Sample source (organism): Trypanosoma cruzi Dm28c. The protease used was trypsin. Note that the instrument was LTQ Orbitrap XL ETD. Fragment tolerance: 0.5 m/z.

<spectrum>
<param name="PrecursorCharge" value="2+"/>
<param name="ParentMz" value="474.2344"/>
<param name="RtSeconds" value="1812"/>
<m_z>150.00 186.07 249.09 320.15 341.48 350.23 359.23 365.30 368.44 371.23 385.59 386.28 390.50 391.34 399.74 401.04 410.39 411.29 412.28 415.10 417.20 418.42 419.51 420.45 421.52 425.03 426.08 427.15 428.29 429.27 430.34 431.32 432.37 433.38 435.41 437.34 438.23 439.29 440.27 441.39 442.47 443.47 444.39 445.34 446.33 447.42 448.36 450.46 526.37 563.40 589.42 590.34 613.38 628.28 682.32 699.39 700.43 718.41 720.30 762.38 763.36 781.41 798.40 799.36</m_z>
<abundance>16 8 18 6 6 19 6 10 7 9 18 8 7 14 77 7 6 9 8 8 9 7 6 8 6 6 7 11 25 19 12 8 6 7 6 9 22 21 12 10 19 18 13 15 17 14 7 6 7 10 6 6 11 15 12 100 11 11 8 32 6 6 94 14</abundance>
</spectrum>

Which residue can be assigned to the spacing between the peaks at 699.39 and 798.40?
The difference is 99.01, which corresponds to valine (V), residue mass 99.07.

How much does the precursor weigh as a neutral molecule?
946.454 Da, from (m/z − 1.00728) × 2.

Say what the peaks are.
150.00 is y(1) | 186.07 is b(2) | 249.09 is y(2) | 320.15 is y(3) | 371.23 is b(4) | 399.74 is b(9)^2 | 417.20 is y(9)^2 | 628.28 is b(7) | 682.32 is b(8)-17 | 699.39 is b(8) | 700.43 is b(8)+i | 762.38 is y(8) | 763.36 is y(8)+i | 781.41 is b(9)-17 | 798.40 is b(9) | 799.36 is b(9)+i

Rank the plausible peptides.
NAGKDAAAVM (firm)

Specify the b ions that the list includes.
b2, b4, b7, b8 and b9.